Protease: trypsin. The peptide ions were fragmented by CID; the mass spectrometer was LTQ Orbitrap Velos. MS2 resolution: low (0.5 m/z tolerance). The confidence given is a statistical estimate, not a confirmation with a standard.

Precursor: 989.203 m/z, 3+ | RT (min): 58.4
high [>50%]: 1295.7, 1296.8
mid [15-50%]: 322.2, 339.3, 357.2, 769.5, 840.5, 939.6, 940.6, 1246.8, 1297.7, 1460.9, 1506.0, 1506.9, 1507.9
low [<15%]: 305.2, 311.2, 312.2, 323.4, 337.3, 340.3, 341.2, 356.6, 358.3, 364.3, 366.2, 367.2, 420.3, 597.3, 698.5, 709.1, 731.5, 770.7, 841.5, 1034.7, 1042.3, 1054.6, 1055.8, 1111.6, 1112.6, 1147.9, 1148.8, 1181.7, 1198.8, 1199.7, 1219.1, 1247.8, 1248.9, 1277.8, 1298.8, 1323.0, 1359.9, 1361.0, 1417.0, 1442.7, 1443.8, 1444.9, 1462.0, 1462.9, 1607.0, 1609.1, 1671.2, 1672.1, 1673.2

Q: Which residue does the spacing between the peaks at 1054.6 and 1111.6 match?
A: A residue mass of 57.0, that of glycine (G), matches the observed gap of 57.0.

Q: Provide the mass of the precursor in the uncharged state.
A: With 1.00728 as the proton mass, (m/z − 1.00728) × 3 = 2964.587 Da.

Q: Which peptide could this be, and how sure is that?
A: [iTRAQ8plex]-DSLREELVITPLPSGDVAATFQFR (confident)

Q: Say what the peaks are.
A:
y12	1295.7
y12 13C	1296.8
y14	1506.0
y7	840.5
y8	939.6
y2	322.2
y6	769.5
b10	1460.9
b8	1246.8
y14 13C	1506.9
y8 13C	940.6
b9	1359.9
b1	420.3
b8 13C	1247.8
y10	1111.6
b10 13C	1462.0
b7	1147.9
y10 13C	1112.6
y11	1198.8
y6 13C	770.7
b9 13C	1361.0
b12	1671.2
b12 13C	1672.1
y5	698.5
y7 13C	841.5
y4	597.3
y15	1607.0
y9	1054.6
y11-NH3	1181.7
b6	1034.7
y11 13C	1199.7
b7 13C	1148.8
y2-NH3	305.2
b22++	1323.0
y12-H2O	1277.8

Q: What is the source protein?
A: Phosphatidylinositol glycan anchor biosynthesis, class T (Pigt, A0A8I6GIH3, Rattus norvegicus), residues 30 to 53; the same sequence is also encoded elsewhere (other genes: 1).